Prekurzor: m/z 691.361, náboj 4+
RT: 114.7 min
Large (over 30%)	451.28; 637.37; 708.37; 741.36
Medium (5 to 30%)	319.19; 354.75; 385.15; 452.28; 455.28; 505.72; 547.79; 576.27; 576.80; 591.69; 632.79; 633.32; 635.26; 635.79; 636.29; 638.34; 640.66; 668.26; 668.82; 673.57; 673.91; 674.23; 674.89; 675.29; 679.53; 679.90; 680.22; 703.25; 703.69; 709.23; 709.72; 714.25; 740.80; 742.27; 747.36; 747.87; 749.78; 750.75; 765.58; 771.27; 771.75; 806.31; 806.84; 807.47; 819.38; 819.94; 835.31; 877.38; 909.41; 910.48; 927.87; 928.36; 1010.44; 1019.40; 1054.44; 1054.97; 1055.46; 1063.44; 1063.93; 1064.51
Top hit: (tmtpro)-YDSAPATDGSGTALGWTVAWK(tmtpro) 99%
Theoretical neutral mass: 2761.4208 Da
Share of listed intensity explained: 52%
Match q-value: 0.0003
Protein match: Streptavidin (P22629)
Species: Streptomyces avidinii
Fragment annotation: y2++ (319.19); y3++ (354.75); y1 (451.28); y1 iso1 (452.28); y6++ (547.79); b10++ (635.26); y2 (637.37); y2 iso1 (638.34); y3 (708.37); y3 iso1 (709.23); b12++ (714.25); b4 (741.36); b4 iso1 (742.27); y11++ (747.36); b13++ (749.78); b14++ (806.31); y13++ (819.38); b6 (909.41); b6 iso1 (910.48); b7 (1010.44); b19-H2O++ (1054.44); b19++ (1063.44)

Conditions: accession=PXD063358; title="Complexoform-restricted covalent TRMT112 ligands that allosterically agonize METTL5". The sample was taken from Homo sapiens. Experimental condition: strain: Ramos; material: cells; extract: streptavidin enrichment of probe-labelled proteins (protein-directed ABPP); method: TMT multiplex, MS3, Orbitrap; multiplexed conditions: DMSO or competitors FWG-1A, FWG-1B, FWG-2A, FWG-2B (50 µM, 3 h) followed by alkyne probes FWG-3A, FWG-3B, FWG-4A, FWG-4B (10 µM, 1 h); fraction: 09. Protease for the digest: trypsin. The technique used to fragment the peptides was CID. Fragment tolerance: 0.5 m/z.